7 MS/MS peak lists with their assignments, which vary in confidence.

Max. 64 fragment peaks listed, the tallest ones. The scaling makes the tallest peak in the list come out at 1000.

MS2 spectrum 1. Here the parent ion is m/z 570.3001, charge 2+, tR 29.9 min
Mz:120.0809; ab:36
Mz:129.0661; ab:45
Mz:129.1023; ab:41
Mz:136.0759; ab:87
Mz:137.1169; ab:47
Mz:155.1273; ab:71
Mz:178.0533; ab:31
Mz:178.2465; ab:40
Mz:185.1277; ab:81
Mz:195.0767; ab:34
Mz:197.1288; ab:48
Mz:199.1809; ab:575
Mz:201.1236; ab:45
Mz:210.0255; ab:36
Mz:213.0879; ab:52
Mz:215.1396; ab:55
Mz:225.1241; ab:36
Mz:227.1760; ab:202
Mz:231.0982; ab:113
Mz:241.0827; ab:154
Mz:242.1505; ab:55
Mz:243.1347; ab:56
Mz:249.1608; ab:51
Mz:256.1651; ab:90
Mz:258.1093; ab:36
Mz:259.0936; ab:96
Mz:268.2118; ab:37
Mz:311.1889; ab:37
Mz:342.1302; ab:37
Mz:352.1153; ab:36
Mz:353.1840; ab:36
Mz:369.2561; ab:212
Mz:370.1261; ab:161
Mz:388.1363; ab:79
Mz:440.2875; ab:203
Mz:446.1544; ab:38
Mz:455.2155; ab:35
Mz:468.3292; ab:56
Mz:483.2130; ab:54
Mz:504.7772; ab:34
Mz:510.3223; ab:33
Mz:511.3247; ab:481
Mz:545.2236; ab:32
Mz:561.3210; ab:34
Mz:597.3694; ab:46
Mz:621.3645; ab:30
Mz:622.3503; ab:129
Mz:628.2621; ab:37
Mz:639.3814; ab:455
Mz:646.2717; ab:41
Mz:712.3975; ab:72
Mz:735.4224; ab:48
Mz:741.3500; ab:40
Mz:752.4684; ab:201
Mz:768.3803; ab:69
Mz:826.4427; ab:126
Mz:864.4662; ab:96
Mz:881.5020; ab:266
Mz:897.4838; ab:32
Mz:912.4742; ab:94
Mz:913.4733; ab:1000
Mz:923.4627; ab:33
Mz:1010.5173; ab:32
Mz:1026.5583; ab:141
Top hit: EEELQAALAR(+10.01), very strong
Peaks accounted for: y1 185.1277; a2 231.0982; b2-H2O 241.0827; y2 256.1651; b2 259.0936; b3-H2O 370.1261; b3 388.1363; y4 440.2875; b4-H2O 483.2130; y5 511.3247; y6-NH3 622.3503; y6 639.3814; y7 752.4684

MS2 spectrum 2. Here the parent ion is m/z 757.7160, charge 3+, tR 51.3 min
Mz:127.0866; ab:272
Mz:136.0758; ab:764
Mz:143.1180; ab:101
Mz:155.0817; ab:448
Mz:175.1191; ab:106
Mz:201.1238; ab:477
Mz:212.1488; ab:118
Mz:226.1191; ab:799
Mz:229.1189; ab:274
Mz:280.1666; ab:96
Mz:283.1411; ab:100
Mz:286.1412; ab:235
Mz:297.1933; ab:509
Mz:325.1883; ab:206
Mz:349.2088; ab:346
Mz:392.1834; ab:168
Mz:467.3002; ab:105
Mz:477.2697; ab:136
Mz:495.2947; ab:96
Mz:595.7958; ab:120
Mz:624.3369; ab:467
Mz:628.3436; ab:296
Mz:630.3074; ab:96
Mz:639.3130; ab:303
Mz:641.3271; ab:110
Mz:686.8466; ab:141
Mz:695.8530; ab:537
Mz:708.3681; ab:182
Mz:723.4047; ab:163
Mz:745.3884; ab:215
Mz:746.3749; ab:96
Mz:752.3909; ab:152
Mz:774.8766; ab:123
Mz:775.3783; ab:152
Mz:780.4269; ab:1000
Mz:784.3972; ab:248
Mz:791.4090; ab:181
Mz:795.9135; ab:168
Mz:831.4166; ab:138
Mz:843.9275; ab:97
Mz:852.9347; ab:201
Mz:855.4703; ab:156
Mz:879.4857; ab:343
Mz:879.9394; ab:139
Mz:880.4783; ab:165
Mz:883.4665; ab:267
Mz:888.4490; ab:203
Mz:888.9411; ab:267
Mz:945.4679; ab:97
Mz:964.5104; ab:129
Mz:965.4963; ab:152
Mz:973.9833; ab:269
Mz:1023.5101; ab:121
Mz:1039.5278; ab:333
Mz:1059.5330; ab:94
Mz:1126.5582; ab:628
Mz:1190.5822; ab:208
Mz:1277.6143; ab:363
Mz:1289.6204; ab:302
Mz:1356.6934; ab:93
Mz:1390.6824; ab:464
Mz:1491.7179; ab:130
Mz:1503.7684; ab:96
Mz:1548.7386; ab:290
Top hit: GPAVGIDLGTTYSC(+57.02)VGVFQHGK(+8.01), very strong
Peaks accounted for: a2 127.0866; immonium Y 136.0758; b2 155.0817; internal ID-CO 201.1238; y2 212.1488; b3 226.1191; internal ID 229.1189; internal GID 286.1412; a4 297.1933; b4 325.1883; y3 349.2088; a6 467.3002; y4 477.2697; b6 495.2947; y5 624.3369; b8 723.4047; y14(2+) 774.8766; y14(2+) 13C 775.3783; b9 780.4269; y15(2+) 831.4166; y8 879.4857; y17(2+) 945.4679; b11-H2O 964.5104; y18(2+) 973.9833; y19(2+) 1023.5101; y9 1039.5278; y10 1126.5582; y11 1289.6204; y12 1390.6824; b15 1491.7179; b16 1548.7386

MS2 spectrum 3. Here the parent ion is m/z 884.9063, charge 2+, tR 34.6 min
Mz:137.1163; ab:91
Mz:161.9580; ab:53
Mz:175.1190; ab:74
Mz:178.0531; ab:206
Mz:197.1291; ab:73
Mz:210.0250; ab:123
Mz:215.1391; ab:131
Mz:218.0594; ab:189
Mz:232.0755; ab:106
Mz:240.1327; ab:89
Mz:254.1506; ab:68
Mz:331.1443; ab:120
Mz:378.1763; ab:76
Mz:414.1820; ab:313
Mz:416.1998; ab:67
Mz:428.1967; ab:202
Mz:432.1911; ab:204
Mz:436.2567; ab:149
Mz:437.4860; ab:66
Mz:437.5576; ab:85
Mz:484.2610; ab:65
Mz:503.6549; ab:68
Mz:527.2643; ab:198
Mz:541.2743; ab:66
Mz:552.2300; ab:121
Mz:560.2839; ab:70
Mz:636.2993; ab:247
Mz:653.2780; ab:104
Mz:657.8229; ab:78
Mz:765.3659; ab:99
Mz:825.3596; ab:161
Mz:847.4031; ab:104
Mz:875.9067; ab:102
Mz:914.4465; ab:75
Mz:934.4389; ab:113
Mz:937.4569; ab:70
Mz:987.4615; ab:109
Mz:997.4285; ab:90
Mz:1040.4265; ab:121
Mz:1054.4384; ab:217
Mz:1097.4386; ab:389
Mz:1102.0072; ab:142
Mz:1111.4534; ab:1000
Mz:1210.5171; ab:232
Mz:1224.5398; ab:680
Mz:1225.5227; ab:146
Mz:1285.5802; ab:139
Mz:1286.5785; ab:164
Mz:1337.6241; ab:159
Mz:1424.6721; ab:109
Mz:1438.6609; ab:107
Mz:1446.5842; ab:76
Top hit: GC(+57.02)ITIIGGGDTATC(+71.04)C(+57.02)AK, strong
Peaks accounted for: internal IT-H2O 197.1291; internal IT 215.1391; b2 218.0594; internal C(+57.02)A 232.0755; b3 331.1443; y3 378.1763; b4-H2O 414.1820; b4 432.1911; b5-H2O 527.2643; y4 552.2300; y5 653.2780; y7 825.3596; y16-H2O(2+) 847.4031; parent-H2O(2+) 875.9067; y10 1054.4384; y11 1111.4534; y12 1224.5398; y13 1337.6241; y14 1438.6609

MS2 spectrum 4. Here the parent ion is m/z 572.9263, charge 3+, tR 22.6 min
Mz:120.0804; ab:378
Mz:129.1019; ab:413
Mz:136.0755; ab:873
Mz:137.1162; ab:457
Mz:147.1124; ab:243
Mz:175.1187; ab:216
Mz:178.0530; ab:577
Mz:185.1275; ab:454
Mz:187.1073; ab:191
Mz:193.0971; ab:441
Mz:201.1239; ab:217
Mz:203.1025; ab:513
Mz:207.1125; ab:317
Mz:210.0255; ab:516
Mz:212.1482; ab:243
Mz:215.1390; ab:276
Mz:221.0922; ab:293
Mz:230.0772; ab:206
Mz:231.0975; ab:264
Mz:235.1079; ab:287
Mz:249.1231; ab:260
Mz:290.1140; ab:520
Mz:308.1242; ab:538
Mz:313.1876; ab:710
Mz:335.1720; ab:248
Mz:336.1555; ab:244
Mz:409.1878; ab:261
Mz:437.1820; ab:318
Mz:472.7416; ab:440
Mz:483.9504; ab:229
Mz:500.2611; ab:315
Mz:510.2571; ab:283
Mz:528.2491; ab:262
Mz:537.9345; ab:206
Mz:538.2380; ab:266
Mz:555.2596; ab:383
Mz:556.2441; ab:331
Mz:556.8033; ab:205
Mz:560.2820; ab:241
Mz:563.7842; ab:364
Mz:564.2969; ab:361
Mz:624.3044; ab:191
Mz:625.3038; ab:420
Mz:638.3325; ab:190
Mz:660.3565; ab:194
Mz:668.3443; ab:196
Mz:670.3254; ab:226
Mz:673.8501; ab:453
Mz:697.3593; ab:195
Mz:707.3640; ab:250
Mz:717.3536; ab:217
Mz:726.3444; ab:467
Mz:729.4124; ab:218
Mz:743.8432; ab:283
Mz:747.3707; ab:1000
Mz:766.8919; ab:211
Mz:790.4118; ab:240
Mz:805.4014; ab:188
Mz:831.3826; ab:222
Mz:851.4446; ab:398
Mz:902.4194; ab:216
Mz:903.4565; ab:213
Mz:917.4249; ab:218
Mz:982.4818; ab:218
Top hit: TEM(+15.99)EDLMSSK(+8.01)DDVGK(+8.01), moderate
Peaks accounted for: y1-H2O 137.1162; a2 203.1025; y2 212.1482; b2 231.0975; y6-NH3 660.3565; y12(2+) 670.3254; y13(2+) 743.8432; y8 851.4446; y9 982.4818

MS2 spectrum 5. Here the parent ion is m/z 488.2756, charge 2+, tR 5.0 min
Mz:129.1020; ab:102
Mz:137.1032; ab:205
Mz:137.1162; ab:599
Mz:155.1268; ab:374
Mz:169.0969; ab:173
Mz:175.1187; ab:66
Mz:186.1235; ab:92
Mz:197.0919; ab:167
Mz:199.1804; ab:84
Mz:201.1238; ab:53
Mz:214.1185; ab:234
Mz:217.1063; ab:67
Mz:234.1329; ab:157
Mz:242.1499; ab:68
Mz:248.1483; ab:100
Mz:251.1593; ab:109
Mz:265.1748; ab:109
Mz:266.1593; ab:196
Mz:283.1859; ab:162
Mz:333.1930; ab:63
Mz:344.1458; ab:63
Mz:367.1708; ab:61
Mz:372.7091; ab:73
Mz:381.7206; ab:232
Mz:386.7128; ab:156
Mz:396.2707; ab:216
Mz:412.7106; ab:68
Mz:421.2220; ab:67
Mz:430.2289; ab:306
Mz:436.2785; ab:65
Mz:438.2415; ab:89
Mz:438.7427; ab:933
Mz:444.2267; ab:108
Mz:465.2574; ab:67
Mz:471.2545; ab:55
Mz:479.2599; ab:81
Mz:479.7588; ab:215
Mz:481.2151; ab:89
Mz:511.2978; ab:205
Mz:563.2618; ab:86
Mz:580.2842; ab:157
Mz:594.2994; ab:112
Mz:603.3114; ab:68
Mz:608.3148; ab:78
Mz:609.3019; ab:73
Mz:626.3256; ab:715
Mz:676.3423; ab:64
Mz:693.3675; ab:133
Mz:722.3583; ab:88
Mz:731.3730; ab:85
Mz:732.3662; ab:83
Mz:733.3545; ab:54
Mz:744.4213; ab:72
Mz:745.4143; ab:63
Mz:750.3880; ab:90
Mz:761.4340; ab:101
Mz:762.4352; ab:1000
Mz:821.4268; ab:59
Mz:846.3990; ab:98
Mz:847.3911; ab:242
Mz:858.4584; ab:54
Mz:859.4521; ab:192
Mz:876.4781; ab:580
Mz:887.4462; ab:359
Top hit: VNK(+8.01)DDIQK(+8.01), very strong
Peaks accounted for: y1-H2O 137.1162; y1 155.1268; a2 186.1235; b2-NH3 197.0919; b2 214.1185; internal IQ 242.1499; internal NK(+8.01) 251.1593; y2-H2O 265.1748; y2-NH3 266.1593; y2 283.1859; internal DDI 344.1458; internal K(+8.01)DD 367.1708; y6(2+) 381.7206; y3 396.2707; y7-NH3(2+) 430.2289; y7(2+) 438.7427; b4 465.2574; parent-NH3(2+) 479.7588; internal NK(+8.01)DD 481.2151; y4 511.2978; b5-NH3 563.2618; b5 580.2842; y5-H2O 608.3148; y5-NH3 609.3019; y5 626.3256; b6-NH3 676.3423; b6 693.3675; y6-H2O 744.4213; y6-NH3 745.4143; y6 762.4352; b7 821.4268; y7-NH3 859.4521; y7 876.4781

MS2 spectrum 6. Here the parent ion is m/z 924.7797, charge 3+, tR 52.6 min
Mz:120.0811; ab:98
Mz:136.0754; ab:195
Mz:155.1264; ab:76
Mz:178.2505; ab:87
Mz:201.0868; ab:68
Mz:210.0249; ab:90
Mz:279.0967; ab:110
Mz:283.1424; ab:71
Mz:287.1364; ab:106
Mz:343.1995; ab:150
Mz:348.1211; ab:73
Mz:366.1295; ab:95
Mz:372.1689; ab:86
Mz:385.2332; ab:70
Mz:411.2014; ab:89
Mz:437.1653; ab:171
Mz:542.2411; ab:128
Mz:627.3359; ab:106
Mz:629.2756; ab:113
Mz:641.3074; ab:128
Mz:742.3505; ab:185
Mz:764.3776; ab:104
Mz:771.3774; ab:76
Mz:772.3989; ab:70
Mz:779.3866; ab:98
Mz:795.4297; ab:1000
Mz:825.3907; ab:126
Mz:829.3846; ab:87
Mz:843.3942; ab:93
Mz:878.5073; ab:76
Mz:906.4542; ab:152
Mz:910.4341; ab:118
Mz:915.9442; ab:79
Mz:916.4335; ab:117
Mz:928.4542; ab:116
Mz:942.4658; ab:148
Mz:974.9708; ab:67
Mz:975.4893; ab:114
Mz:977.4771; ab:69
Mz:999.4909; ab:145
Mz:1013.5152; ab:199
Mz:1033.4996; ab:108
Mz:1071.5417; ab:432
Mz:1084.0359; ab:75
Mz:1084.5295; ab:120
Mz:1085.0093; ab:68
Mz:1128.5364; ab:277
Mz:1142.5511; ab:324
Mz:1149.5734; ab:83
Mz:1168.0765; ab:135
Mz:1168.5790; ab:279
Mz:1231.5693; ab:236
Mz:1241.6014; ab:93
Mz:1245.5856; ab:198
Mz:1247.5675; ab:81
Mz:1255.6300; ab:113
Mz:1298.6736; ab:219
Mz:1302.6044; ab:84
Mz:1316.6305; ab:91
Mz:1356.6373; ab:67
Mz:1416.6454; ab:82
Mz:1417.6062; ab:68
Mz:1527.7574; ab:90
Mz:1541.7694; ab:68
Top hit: AYHEQLTVAEITNAC(+57.02)FEPANQMVK(+8.01), very strong
Peaks accounted for: immonium F 120.0811; immonium Y 136.0754; y1 155.1264; internal AE 201.0868; internal PAN 283.1424; internal TNA 287.1364; internal QLT 343.1995; b3 372.1689; y3 385.2332; internal PANQ 411.2014; internal PANQM 542.2411; y5 627.3359; b5 629.2756; internal PANQMV 641.3074; b6 742.3505; b14(2+) 771.3774; y7 795.4297; b7-H2O 825.3907; b7 843.3942; y8-H2O 906.4542; y16(2+) 915.9442; b16-NH3(2+) 916.4335; b8 942.4658; b9 1013.5152; y9 1071.5417; b10 1142.5511; y10 1231.5693; b11 1255.6300; y11 1302.6044; y12 1416.6454; b14 1541.7694

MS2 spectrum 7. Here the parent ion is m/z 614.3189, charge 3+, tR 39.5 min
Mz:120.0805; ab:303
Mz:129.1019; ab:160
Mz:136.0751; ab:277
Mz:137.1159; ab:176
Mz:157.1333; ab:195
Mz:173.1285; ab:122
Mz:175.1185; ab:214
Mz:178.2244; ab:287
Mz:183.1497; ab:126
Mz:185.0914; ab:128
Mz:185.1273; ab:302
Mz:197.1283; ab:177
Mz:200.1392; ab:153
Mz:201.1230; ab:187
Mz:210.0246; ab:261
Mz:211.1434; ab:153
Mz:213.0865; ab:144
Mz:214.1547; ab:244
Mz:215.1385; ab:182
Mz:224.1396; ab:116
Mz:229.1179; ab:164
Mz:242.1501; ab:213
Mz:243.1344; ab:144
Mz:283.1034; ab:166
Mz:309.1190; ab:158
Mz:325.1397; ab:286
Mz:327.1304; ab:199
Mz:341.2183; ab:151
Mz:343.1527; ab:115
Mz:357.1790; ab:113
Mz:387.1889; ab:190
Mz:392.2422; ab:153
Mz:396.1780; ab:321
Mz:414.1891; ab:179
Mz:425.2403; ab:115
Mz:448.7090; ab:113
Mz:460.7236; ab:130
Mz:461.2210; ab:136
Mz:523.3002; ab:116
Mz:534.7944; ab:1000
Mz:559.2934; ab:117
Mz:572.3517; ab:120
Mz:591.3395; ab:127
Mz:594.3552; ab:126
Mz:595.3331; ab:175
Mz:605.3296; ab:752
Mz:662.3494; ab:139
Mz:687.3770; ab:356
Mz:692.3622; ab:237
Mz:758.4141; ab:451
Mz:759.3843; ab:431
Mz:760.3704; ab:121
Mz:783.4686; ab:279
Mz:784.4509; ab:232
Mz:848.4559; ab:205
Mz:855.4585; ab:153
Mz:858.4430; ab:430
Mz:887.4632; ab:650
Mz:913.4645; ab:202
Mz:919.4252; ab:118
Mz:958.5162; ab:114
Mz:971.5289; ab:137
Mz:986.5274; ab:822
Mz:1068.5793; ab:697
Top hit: ETNLDSLPLVDTH(+15.99)SKR, very weak
Peaks accounted for: y1 175.1185; b2-H2O 213.0865; b3-H2O 327.1304; internal PLVD 425.2403; y9(2+) 534.7944; y10(2+) 591.3395; y12(2+) 692.3622; y6 759.3843; y7 858.4430; y8 971.5289; y9 1068.5793

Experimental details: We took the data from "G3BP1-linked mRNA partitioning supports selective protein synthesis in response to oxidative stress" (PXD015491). Sample organism: Homo sapiens. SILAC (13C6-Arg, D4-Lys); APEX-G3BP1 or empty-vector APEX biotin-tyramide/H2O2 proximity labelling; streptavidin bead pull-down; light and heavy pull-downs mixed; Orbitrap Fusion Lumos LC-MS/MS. The sample: strain: PC-3; material: cells; extract: streptavidin pull-down of APEX-biotinylated proteins; silac mix: light empty-vector APEX control and heavy APEX-G3BP1. Digested with trypsin. Instrument and fragmentation method: Orbitrap Fusion Lumos, HCD.